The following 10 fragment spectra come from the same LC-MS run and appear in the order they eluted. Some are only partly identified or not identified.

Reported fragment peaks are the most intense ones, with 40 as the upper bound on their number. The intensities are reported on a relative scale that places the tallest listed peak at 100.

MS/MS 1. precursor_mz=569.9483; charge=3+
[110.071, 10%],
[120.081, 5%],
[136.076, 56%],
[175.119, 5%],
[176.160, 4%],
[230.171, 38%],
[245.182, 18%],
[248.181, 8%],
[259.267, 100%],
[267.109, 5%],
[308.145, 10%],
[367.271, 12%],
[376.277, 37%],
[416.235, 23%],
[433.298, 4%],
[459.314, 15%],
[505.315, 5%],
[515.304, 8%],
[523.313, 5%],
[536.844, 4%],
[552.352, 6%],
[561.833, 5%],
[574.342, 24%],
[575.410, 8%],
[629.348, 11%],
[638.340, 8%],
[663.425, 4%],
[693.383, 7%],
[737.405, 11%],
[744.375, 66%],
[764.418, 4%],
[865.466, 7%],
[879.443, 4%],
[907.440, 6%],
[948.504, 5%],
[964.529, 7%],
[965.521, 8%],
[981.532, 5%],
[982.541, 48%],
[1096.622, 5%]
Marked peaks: y1 +K(+229.16) 376.277 | y2 +M(+15.99) 523.313 | y3 +D 638.340 | b2 +(+229.16)-AD 416.235 | b3 +V 515.304 | b4 +N 629.348 | b5 +D 744.375 | b6 +Y 907.440 | y2-64 459.314 | y3-64 574.342 | y4-64 737.405 | a6 879.443 | imm. Y 136.076 | whole tag 230.171
Interpretation: (+229.16)-ADVNDYYDM(+15.99)K(+229.16)
Est. probability: 0.99
Also possible: none in contention
Molecular formula: C69[13C]8H116N14[15N]2O25S
Calculated mass: 1706.8227 Da
Precursor mass error: +0.2 ppm
Protein match: SpoIVD-associated factor A (safA, O32062)
Location: 114-123

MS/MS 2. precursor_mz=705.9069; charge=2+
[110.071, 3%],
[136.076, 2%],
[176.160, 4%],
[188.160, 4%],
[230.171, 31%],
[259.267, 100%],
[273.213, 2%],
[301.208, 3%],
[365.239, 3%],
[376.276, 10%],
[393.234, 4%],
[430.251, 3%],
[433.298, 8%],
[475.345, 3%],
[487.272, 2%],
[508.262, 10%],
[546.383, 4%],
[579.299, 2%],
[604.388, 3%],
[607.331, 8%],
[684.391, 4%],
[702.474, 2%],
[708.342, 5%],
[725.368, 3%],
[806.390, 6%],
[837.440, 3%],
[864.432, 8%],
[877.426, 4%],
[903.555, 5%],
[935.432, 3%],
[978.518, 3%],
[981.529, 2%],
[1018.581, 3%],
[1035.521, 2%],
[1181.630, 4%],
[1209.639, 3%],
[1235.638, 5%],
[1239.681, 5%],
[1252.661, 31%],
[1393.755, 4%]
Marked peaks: y1 +K(+229.16) 376.276 | y3 +VA 546.383 | b1 +(+229.16)-Y 393.234 | b2 +D 508.262 | b6 864.432 | a1 365.239 | imm. Y 136.076 | whole tag 230.171
Interpretation: (+229.16)-YDGEGIVAK(+229.16) isolated at M+1
Est. probability: 0.45
Also possible: none of these - 0.55

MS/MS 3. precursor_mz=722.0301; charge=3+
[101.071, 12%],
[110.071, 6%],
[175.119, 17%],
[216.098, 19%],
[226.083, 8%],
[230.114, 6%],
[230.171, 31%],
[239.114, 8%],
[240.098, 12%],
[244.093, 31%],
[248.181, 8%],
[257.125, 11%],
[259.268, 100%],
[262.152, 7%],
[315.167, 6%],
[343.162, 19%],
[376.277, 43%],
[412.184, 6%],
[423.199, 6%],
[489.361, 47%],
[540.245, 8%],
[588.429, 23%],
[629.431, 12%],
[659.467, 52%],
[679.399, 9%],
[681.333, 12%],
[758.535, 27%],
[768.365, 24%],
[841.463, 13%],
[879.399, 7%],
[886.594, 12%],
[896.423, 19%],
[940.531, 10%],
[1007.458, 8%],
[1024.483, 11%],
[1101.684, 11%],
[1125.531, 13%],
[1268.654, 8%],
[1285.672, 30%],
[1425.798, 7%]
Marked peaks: y1 +R 175.119 | y5 681.333 | y6 +S 768.365 | y7 +Q 896.423 | y8 +Q 1024.483 | y9 +T 1125.531 | b2 +QT 230.114 | b11 1268.654 | y7-17 879.399 | y8-17 1007.458 | b4-17 412.184 | b5-17 540.245 | a1 101.071
Interpretation: QTAQQLIQQTQQSSQQYR
Est. probability: 0.90
Also possible: none in contention
Molecular formula: C89H146N30O33
Calculated mass: 2163.0669 Da
Precursor mass error: +0.7 ppm
Protein match: Uncharacterized protein YxeD (yxeD, P54943)
Location: 16-33

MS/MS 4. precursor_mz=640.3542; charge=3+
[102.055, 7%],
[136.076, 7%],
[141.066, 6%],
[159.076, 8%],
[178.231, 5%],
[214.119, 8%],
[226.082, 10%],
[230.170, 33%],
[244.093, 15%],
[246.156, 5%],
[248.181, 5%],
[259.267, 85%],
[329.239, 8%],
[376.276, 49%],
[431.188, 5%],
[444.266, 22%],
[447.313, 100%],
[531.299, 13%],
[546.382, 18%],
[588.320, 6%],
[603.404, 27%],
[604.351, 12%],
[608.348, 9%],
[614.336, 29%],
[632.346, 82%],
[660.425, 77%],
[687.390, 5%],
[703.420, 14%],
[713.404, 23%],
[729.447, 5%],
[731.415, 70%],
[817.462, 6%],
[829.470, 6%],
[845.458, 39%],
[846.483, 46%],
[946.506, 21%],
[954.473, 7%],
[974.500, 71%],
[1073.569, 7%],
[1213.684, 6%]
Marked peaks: y1 +K(+229.16) 376.276 | y2 +A 447.313 | y3 +V 546.382 | y4 +G 603.404 | y5 +G 660.425 | y7 +N(+0.98)A 846.483 | b1 +(+229.16)-V 329.239 | b2 +D 444.266 | b3 +S 531.299 | b4 +T 632.346 | b5 +V 731.415 | b6 +N 845.458 | b7 +E 974.500 | b8 +V 1073.569 | y7-17 829.470 | b4-18 614.336 | b5-18 713.404 | a4 604.351 | a5 703.420 | a6 817.462 | a7 946.506 | VN internal 214.119 | NE-18 internal 226.082 | NE internal 244.093 | imm. E 102.055 | whole tag 230.170
Interpretation: (+229.16)-VDSTVNEVN(+0.98)AGGVAK(+229.16)
Est. probability: 0.95
Also possible: none in contention
Molecular formula: C76[13C]8H141N19[15N]2O29
Calculated mass: 1918.0413 Da
Precursor mass error: -0.3 ppm
Protein match: D-3-phosphoglycerate dehydrogenase (serA, P35136)
Location: 376-390

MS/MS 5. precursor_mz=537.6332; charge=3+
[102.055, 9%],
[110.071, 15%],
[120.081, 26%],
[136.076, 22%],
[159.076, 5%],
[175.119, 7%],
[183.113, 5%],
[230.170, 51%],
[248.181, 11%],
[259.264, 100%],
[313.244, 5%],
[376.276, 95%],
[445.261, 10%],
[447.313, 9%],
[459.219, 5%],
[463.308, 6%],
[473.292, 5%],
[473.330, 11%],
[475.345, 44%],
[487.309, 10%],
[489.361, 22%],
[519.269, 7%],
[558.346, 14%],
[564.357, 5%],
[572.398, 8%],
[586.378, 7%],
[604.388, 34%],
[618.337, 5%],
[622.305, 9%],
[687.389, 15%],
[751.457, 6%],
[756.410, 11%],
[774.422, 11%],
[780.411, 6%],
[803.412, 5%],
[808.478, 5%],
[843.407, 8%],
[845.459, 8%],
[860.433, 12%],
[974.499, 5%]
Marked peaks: y1 +K(+229.16) 376.276 | y2 +I 489.361 | b2 +(+229.16)-TN 445.261 | b3 +L 558.346 | b4 +E 687.389 | b5 +S 774.422 | b6 +A 845.459 | b7 +E 974.499 | y3-64 572.398 | b5-18 756.410 | imm. E 102.055 | whole tag 230.170
Interpretation: (+229.16)-TNLESAEM(+15.99)IK(+229.16) isolated at M+1
Est. probability: 0.99
Also possible: none in contention
Molecular formula: C63[13C]8H122N14[15N]2O23S
Calculated mass: 1608.8799 Da
Protein match: UDP-glucose 6-dehydrogenase TuaD (tuaD, O32271)
Location: 196-205

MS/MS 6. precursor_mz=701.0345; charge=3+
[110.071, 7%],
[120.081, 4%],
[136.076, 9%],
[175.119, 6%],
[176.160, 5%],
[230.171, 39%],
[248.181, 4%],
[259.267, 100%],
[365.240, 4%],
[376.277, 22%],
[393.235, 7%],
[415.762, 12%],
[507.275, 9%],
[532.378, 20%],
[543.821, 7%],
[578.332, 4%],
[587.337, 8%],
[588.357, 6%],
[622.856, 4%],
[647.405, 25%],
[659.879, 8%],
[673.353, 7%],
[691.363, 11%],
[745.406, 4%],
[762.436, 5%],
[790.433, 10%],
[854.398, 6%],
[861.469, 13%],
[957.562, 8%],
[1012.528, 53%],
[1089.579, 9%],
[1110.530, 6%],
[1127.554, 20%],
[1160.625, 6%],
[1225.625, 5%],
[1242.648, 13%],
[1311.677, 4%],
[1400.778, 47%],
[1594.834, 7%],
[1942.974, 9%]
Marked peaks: y1 +K(+229.16) 376.277 | y2 +R 532.378 | y3 +D 647.405 | y4 +D 762.436 | y6 +SY 1012.528 | y7 +N(+0.98) 1127.554 | y9 +AI 1311.677 | y12 +PSV 1594.834 | b1 +(+229.16)-Y 393.235 | b2 +N 507.275 | b4 +PS 691.363 | b5 +V 790.433 | b6 +A 861.469 | b8 +IN(+0.98) 1089.579 | y4-17 745.406 | y7-17 1110.530 | b4-18 673.353 | a1 365.240 | imm. Y 136.076 | whole tag 230.171
Interpretation: (+229.16)-YNPSVAIN(+0.98)SYDDRK(+229.16)
Est. probability: 0.99
Also possible: none in contention
Molecular formula: C87[13C]8H147N21[15N]2O30
Calculated mass: 2100.0893 Da
Precursor mass error: -3.6 ppm
Protein match: Alpha-galactosidase (melA, O34645)
Location: 57-70

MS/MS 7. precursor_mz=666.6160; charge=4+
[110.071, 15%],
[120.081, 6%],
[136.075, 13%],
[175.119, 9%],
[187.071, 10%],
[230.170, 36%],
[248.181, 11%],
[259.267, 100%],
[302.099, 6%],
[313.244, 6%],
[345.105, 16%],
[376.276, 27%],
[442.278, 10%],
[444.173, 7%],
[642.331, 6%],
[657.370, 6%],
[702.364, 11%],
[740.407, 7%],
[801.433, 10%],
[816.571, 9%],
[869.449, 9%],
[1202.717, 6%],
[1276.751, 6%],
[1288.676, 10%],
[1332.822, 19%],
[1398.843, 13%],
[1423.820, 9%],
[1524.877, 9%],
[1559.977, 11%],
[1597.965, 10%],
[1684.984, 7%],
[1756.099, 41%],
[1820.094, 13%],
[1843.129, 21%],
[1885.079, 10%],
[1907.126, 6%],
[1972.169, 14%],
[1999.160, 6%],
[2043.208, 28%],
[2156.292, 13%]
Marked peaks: y1 +K(+229.16) 376.276 | y7 1276.751 | y8 +F 1423.820 | y9 +T 1524.877 | imm. F 120.081 | whole tag 230.170
Interpretation: GVEERPDGVTVTFEVK(+229.16)GEEK(+229.16)
Est. probability: 0.60
Also possible: none of these - 0.40

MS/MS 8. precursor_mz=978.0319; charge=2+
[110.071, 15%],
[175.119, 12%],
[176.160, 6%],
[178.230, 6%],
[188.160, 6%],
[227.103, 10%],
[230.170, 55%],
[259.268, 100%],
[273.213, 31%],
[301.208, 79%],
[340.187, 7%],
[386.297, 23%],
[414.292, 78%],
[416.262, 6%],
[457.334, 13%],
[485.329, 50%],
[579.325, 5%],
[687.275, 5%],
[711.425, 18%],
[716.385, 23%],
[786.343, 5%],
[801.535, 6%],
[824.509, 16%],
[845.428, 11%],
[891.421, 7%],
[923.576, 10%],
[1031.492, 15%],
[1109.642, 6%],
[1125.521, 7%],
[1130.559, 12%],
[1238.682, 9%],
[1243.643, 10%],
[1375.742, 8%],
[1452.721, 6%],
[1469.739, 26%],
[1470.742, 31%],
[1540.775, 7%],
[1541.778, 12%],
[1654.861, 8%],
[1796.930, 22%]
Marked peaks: y1 +R 175.119 | y4 +AVA 416.262 | y5 +Y 579.325 | y6 +H 716.385 | y7 +E 845.428 | y9 +GE 1031.492 | y10 +V 1130.559 | y11 +I 1243.643 | y13 +PE 1469.739 | y14 +A 1540.775 | b1 +(+229.16)-A 301.208 | b2 +L 414.292 | b3 +A 485.329 | b5 +PE 711.425 | b6 +I 824.509 | b7 +V 923.576 | b9 +GE 1109.642 | b10 +E 1238.682 | b11 +H 1375.742 | y13-17 1452.721 | a1 273.213 | a2 386.297 | a3 457.334 | PE internal 227.103 | PEI internal 340.187 | imm. H 110.071 | whole tag 230.170 | y13 M+1 1470.742 | y14 M+1 1541.778
Interpretation: (+229.16)-ALAPEIVGEEHYAVAR isolated at M+1
Est. probability: 0.99
Also possible: none in contention
Molecular formula: C85[13C]4H141N22[15N]O26
Calculated mass: 1953.0523 Da
Protein match: ATP synthase subunit beta (atpD, P37809)
Location: 353-368

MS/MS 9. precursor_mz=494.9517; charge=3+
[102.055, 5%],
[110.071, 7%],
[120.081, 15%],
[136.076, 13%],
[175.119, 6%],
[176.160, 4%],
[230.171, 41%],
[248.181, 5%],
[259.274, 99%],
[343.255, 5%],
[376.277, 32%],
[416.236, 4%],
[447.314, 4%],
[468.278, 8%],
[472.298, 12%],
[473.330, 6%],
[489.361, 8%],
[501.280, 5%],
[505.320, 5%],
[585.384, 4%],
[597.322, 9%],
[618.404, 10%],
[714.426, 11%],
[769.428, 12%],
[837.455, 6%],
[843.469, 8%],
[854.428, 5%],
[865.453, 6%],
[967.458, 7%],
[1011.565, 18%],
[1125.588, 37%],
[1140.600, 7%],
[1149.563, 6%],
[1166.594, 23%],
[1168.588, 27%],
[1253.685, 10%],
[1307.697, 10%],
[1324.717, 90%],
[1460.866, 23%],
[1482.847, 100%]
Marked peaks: y1 +K(+229.16) 376.277 | y2 +E 505.320 | y3 +I 618.404 | y4 +E(+21.98) 769.428 | y6 +LE 1011.565 | y7 +E 1140.600 | b1 +(+229.16)-I 343.255 | b2 +E 472.298 | b3 +L 585.384 | b4 +E 714.426 | b5 +E(+21.98) 865.453 | a5 837.455 | precursor 1482.847 | imm. E 102.055 | whole tag 230.171
Interpretation: (+229.16)-IELEEIEK(+229.16) and a sodium ion in place of a proton (+21.982 Da), position not fixed by the fragments
Est. probability: 0.90
Also possible: none in contention
Protein match: Surfactin synthase subunit 3 (srfAC, Q08787)
Location: 871-878

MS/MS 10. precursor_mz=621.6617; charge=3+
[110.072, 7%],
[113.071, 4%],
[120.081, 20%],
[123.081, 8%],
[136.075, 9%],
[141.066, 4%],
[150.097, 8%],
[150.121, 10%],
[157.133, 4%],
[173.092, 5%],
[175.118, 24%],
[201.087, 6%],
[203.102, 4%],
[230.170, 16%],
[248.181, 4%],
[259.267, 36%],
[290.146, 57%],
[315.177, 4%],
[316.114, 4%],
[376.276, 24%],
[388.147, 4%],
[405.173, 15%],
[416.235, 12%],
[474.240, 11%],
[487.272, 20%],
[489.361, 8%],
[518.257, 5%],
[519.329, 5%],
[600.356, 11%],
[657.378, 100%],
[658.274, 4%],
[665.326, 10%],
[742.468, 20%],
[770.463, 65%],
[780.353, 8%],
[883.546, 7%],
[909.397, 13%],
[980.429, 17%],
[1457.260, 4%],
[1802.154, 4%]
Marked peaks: y1 +R 175.118 | y2 +D 290.146 | y3 +N(+0.98) 405.173 | y4 +L 518.257 | y5 +F 665.326 | y6 +D 780.353 | y7 +E 909.397 | y8 +A 980.429 | b2 +(+229.16)-AD 416.235 | b3 +A 487.272 | b4 +I 600.356 | b5 +G 657.378 | b6 +L 770.463 | b7 +L 883.546 | y3-17 388.147 | a6 742.468 | AE-28 internal 173.092 | AE internal 201.087 | AED internal 316.114 | imm. F 120.081 | whole tag 230.170
Interpretation: (+229.16)-ADAIGLLAEDFLN(+0.98)DR
Est. probability: 0.99
Also possible: none in contention
Molecular formula: C79[13C]4H132N19[15N]O28
Calculated mass: 1861.9624 Da
Precursor mass error: +0.4 ppm
Protein match: Protein PhoH2 (ylaK, O07635)
Location: 137-151

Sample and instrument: Species of origin: Bacillus subtilis PY79. The study asks how metabolic differentiation during sporulation, which depends on the mdfA (yjbA) gene, affects the proteome of mature Bacillus subtilis spores. Wild-type and mdfA deletion spores were labelled with two TMT10plex tags (129C and 130N), combined, and split into eight high-pH reversed-phase fractions. Recorded for this sample: strain: PY79; material: mature spores; extract: high pH reversed-phase peptide fraction; fraction: 2. The sample was digested using trypsin. Acquisition instrument: Orbitrap Fusion.